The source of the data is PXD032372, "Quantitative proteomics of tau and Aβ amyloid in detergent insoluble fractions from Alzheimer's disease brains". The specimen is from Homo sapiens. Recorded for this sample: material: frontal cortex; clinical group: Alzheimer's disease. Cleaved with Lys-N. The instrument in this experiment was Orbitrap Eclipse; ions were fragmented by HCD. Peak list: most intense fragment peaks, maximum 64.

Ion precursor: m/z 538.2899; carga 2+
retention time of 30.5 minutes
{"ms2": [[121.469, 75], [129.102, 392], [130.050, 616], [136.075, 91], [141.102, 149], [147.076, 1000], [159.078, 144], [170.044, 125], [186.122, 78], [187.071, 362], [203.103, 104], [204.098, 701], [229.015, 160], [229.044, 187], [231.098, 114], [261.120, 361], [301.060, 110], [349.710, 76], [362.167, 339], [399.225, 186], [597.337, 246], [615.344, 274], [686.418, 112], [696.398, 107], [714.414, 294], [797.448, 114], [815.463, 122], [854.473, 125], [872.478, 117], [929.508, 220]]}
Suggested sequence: GKGLSATVTGGQ (0.80); alternatively something else (0.20)
Observed mass: 1074.565 Da
Fragment ions: y1+ at 147.08, y2+ at 204.10, y3+ at 261.12, y4+ at 362.17, b2+ at 186.12, b7+ at 615.34, b8+ at 714.41, b9+ at 815.46, b10+ at 872.48, b11+ at 929.51, y1-NH3+ at 130.05, y2-NH3+ at 187.07, b7-H2O+ at 597.34, b8-H2O+ at 696.40, b9-H2O+ at 797.45, b9-H2O++ at 399.23, b10-H2O+ at 854.47, a8+ at 686.42, internal SA at 159.08